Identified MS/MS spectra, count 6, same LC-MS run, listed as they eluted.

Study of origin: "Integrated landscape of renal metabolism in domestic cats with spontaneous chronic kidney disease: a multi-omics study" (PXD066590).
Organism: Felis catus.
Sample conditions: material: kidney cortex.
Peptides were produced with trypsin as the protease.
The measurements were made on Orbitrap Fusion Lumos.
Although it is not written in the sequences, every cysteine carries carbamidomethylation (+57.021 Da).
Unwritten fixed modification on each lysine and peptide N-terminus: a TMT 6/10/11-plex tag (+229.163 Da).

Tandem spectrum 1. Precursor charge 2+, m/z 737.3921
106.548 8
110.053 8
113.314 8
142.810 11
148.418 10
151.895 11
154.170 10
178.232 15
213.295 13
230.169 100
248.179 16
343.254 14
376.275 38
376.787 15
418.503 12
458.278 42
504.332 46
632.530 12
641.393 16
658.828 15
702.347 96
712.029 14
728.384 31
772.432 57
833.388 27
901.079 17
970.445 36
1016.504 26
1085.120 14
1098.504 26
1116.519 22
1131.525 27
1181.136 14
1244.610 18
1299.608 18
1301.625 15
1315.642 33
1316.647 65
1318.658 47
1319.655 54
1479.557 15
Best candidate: LDEDMHQK (prob. 0.99)
Modified residues: only the fixed ones
Elemental formula: C57[13C]8H106N14[15N]2O20S
Calculated mass: 1472.7699 Da
Bonds covered: 6 of 7
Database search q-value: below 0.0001
Assigned peaks: 376.275 (y1), 504.332 (y2), 641.393 (y3), 772.432 (y4), 1016.504 (y6), 1131.525 (y7), 343.254 (b1), 458.278 (b2), 702.347 (b4), 833.388 (b5), 970.445 (b6), 1098.504 (b7), 728.384 (precursor-H2O²⁺), 230.169 (cleaved tag)

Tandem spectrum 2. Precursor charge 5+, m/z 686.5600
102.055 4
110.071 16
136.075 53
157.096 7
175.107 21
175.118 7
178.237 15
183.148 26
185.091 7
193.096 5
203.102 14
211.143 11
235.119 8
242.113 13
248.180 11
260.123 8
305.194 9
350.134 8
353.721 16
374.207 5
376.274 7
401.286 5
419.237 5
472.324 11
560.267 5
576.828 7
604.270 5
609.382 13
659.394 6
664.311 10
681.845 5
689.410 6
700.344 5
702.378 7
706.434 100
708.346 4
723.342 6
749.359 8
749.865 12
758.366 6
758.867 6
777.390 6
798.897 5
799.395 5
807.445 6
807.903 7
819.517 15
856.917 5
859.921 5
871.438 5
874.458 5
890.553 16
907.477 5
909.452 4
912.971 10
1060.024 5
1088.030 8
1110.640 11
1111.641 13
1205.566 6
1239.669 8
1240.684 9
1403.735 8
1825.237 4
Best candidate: TTGIVM[Oxidation]DSGDGVTHTVPIYEGYALPHAILR (prob. 0.90)
Modified residues: oxidation on M6
Elemental formula: C150[13C]4H243N38[15N]O47S
Calculated mass: 3427.7649 Da
Bonds covered: 9 of 29
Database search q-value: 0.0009
Assigned peaks: 175.118 (y1), 401.286 (y3), 472.324 (y4), 609.382 (y5), 305.194 (y5²⁺), 706.434 (y6), 353.721 (y6²⁺), 819.517 (y7), 890.553 (y8), 1110.640 (y10), 1239.669 (y11), 689.410 (y6-NH3), 157.096 (int. GV), 183.148 (int. PI-CO), 211.143 (int. PI), 235.119 (int. PH), 350.134 (int. YEG), 374.207 (int. PIY), 419.237 (int. ALPH), 560.267 (int. PIYEG), 102.055 (imm(E)), 110.071 (imm(H)), 136.075 (imm(Y)), 1111.641 (y10 13C)

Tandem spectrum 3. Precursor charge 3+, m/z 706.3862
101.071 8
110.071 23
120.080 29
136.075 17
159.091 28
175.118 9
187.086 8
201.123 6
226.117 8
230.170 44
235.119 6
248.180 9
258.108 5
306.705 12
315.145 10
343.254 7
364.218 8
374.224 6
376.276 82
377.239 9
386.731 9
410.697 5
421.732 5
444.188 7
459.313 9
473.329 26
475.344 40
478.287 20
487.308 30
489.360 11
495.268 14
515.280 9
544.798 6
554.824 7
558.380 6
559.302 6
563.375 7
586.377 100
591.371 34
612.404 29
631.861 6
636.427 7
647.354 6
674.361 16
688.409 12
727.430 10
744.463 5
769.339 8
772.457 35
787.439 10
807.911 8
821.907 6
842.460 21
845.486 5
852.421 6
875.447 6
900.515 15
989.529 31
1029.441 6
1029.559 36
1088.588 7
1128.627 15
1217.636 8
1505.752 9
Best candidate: GSIVWQEVFDDHVK (prob. 0.99)
Modified residues: only the fixed ones
Elemental formula: C92[13C]8H151N21[15N]2O27
Calculated mass: 2116.1359 Da
Bonds covered: 12 of 13
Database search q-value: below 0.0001
Assigned peaks: 376.276 (y1), 475.344 (y2), 612.404 (y3), 306.705 (y3²⁺), 727.430 (y4), 364.218 (y4²⁺), 842.460 (y5), 421.732 (y5²⁺), 989.529 (y6), 495.268 (y6²⁺), 1088.588 (y7), 544.798 (y7²⁺), 1217.636 (y8), 374.224 (b2), 487.308 (b3), 586.377 (b4), 772.457 (b5), 900.515 (b6), 1029.559 (b7), 1128.627 (b8), 1505.752 (b11), 821.907 (b12²⁺), 459.313 (a3), 558.380 (a4), 744.463 (a5), 201.123 (int. SI), 258.108 (int. QE), 315.145 (int. WQ), 444.188 (int. WQE), 101.071 (imm(Q)), 110.071 (imm(H)), 120.080 (imm(F)), 159.091 (imm(W)), 230.170 (cleaved tag)

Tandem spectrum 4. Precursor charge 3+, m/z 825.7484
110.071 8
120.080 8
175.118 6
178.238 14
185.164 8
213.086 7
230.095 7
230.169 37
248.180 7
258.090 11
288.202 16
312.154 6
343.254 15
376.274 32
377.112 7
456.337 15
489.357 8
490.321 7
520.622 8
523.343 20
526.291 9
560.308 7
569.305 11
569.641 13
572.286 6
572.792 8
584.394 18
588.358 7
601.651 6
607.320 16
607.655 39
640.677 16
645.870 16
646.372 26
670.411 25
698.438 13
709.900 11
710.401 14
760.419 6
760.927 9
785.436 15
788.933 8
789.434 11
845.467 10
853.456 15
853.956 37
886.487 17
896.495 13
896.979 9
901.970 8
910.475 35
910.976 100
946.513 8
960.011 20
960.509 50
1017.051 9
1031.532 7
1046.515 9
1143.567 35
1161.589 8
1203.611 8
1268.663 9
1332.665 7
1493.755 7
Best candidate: LIQNM[Oxidation]DATAEPCTDFFK (prob. 0.99)
Modified residues: oxidation on M5
Elemental formula: C103[13C]8H173N23[15N]2O34S2
Calculated mass: 2474.2227 Da
Bonds covered: 14 of 16
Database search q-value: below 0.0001
Assigned peaks: 376.274 (y1), 523.343 (y2), 670.411 (y3), 785.436 (y4), 886.487 (y5), 1046.515 (y6), 1143.567 (y7), 572.286 (y7²⁺), 343.254 (b1), 456.337 (b2), 584.394 (b3), 698.438 (b4), 845.467 (b5), 1031.532 (b7), 1203.611 (b9), 1332.665 (b10), 896.495 (b6-CH4SO), 1268.663 (b10-CH4SO), 377.112 (int. NM[Oxidation]D), 120.080 (imm(F)), 230.169 (cleaved tag), 572.792 (y7²⁺ 13C)

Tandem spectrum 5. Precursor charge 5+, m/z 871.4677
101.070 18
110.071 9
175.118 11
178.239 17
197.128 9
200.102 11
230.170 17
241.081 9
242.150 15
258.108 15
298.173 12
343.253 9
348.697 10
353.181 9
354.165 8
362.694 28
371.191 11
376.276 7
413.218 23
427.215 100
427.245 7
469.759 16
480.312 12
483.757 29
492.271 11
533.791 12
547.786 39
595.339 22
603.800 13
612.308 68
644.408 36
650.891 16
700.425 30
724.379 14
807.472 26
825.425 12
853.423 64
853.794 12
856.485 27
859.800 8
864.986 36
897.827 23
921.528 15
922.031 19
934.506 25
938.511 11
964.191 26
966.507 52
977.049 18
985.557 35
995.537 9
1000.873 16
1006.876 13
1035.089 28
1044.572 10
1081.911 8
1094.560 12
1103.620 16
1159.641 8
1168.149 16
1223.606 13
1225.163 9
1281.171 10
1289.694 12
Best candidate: LHDEEIQELQAQIQDQHVQIDVDVSKPDLTAALR (prob. 0.99)
Modified residues: only the fixed ones
Elemental formula: C183[13C]8H312N50[15N]2O63
Calculated mass: 4352.3018 Da
Bonds covered: 21 of 33
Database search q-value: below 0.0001
Assigned peaks: 175.118 (y1), 644.408 (y6), 856.485 (y8), 650.891 (y10²⁺), 700.425 (y11²⁺), 807.472 (y13²⁺), 864.986 (y14²⁺), 921.528 (y15²⁺), 985.557 (y16²⁺), 1035.089 (y17²⁺), 1103.620 (y18²⁺), 1225.163 (y20²⁺), 859.800 (y21³⁺), 343.253 (b1), 480.312 (b2), 595.339 (b3), 298.173 (b3²⁺), 724.379 (b4), 362.694 (b4²⁺), 853.423 (b5), 427.215 (b5²⁺), 966.507 (b6), 483.757 (b6²⁺), 1094.560 (b7), 547.786 (b7²⁺), 1223.606 (b8), 612.308 (b8²⁺), 977.049 (y16-NH3²⁺), 603.800 (b8-NH3²⁺), 825.425 (a5), 938.511 (a6), 200.102 (int. QA), 242.150 (int. IQ), 258.108 (int. QE), 353.181 (int. EIQ-H2O), 371.191 (int. EIQ), 101.070 (imm(Q)), 110.071 (imm(H)), 230.170 (cleaved tag), 922.031 (y15²⁺ 13C)

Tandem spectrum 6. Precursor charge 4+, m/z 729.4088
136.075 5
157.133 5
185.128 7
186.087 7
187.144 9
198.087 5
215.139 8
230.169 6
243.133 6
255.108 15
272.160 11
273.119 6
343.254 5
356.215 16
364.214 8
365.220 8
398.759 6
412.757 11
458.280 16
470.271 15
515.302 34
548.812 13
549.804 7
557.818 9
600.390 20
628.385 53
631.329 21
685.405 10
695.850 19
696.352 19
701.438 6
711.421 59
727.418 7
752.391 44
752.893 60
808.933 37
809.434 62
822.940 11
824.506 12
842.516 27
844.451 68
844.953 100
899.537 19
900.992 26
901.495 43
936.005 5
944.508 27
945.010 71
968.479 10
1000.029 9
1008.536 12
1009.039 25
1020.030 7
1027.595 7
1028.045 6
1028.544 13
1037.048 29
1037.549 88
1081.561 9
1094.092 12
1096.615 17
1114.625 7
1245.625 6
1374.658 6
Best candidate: IDGITIGQSLAIIEYLEETRPTPR (prob. 0.99)
Modified residues: only the fixed ones
Elemental formula: C127[13C]4H217N32[15N]O41
Calculated mass: 2913.6014 Da
Bonds covered: 15 of 23
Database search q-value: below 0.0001
Assigned peaks: 470.271 (y4), 727.418 (y6), 364.214 (y6²⁺), 631.329 (y10²⁺), 695.850 (y11²⁺), 752.391 (y12²⁺), 808.933 (y13²⁺), 844.451 (y14²⁺), 900.992 (y15²⁺), 944.508 (y16²⁺), 1008.536 (y17²⁺), 1037.048 (y18²⁺), 343.254 (b1), 458.280 (b2), 515.302 (b3), 628.385 (b4), 842.516 (b6), 899.537 (b7), 1027.595 (b8), 1114.625 (b9), 968.479 (y8-NH3), 1081.561 (y9-NH3), 936.005 (y16-NH3²⁺), 1000.029 (y17-NH3²⁺), 1028.045 (y18-H2O²⁺), 1028.544 (y18-NH3²⁺), 711.421 (b5-H2O), 824.506 (b6-H2O), 1096.615 (b9-H2O), 600.390 (a4), 157.133 (int. LA-CO), 185.128 (int. LA), 186.087 (int. GQ), 187.144 (int. IT-CO), 215.139 (int. IT), 243.133 (int. IE), 255.108 (int. GQS-H2O), 272.160 (int. GIT), 273.119 (int. GQS), 356.215 (int. IIE), 136.075 (imm(Y)), 230.169 (cleaved tag), 696.352 (y11²⁺ 13C), 752.893 (y12²⁺ 13C), 809.434 (y13²⁺ 13C), 844.953 (y14²⁺ 13C), 901.495 (y15²⁺ 13C), 1009.039 (y17²⁺ 13C)